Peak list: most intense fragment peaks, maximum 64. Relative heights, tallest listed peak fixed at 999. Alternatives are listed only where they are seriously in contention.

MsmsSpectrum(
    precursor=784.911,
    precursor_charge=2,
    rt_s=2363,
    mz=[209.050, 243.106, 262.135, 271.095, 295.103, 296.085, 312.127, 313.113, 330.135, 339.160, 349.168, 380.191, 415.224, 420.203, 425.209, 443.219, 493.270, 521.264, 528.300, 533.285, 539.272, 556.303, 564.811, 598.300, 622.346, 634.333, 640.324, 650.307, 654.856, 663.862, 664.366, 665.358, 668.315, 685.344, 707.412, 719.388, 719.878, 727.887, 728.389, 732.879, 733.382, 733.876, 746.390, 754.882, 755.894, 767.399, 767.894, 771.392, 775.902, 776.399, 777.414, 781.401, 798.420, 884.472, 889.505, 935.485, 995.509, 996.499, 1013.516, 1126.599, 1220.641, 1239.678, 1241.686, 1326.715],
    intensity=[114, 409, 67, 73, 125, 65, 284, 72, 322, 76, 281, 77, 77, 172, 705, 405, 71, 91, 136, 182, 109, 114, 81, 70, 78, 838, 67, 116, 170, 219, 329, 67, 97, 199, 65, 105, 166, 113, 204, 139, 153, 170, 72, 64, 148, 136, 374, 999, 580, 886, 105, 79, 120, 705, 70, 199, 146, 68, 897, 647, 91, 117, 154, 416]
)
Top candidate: NQSLLELHTLASDK, 99%
Chemical formula: C67H113N19O24
Theoretical neutral mass: 1567.8206 Da
Share of listed intensity explained: 77%
Backbone bonds with an ion: 12 of 13
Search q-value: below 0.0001
Peptide ends: one end was not made by the enzyme
Residues the ladder does not order: D13-K14
Ion assignments:
243.106  b2
262.135  y2
312.127  b3-H2O
313.113  b3-NH3
330.135  b3
349.168  y3
380.191  int. ELH
415.224  a4
420.203  y4
425.209  b4-H2O
443.219  b4
493.270  int. LELH
533.285  y5
539.272  b5-NH3
556.303  b5
634.333  y6
654.856  y12-H2O++
663.862  y12++
664.366  y12++ M+1
668.315  b6-NH3
685.344  b6
727.887  y13++
771.392  y7
775.902  prec-H2O++
776.399  prec-NH3++
781.401  b7-NH3
798.420  b7
884.472  y8
935.485  b8
995.509  y9-H2O
996.499  y9-NH3
1013.516  y9
1126.599  y10
1220.641  b11
1239.678  y11
1326.715  y12

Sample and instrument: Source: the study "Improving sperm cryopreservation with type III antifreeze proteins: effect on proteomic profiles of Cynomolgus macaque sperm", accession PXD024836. Recorded for this sample: organism: Macaca fascicularis; material: sperm. The peptides come from proteins digested with trypsin. What were the spectra measured on? timsTOF Pro.